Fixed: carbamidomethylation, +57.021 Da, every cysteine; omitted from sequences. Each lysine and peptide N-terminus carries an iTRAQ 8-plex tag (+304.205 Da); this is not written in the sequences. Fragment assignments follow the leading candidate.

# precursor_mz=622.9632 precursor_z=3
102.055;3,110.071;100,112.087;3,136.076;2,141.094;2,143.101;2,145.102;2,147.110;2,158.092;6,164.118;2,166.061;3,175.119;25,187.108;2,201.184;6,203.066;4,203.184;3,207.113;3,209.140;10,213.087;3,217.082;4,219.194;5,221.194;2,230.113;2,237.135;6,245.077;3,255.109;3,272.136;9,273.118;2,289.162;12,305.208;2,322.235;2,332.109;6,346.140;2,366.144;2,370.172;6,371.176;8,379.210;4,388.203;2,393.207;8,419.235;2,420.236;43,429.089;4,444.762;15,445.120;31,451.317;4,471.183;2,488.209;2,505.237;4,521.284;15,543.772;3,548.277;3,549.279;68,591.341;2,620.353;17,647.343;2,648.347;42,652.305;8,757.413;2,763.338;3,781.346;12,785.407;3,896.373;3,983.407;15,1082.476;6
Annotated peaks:
mz,ion
175.119,y1
289.162,y2
505.237,y4
652.305,y5
781.346,y6
896.373,y7
983.407,y8
1082.476,y9
420.236,b1
549.279,b2
648.347,b3
785.407,b4
393.207,b4(2+)
543.772,b7(2+)
158.092,y1-NH3
272.136,y2-NH3
488.209,y4-NH3
763.338,y6-H2O
521.284,a2
620.353,a3
757.413,a4
187.108,VS internal
203.066,SD internal
209.140,VH-CO internal
217.082,SE internal
237.135,VH internal
245.077,DE internal
332.109,SDE internal
102.055,imm. E
110.071,imm. H
112.087,imm. R-NH3
305.208,cleaved tag
Proposed peptides:
- DEVHVSDEFSENR (confidence 99%)
Chemical formula: C71[13C]7H119N22[15N]O30
Precursor error: -1.1 ppm
Matched intensity: 77%
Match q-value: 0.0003

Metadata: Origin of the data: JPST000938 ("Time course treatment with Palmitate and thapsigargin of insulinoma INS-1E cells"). Sample origin: Rattus rattus. The sample: material: INS-1E insulinoma cells; strain: INS-1E. For digestion, trypsin was used. The spectra come from LTQ Orbitrap Velos, and fragmentation was by HCD.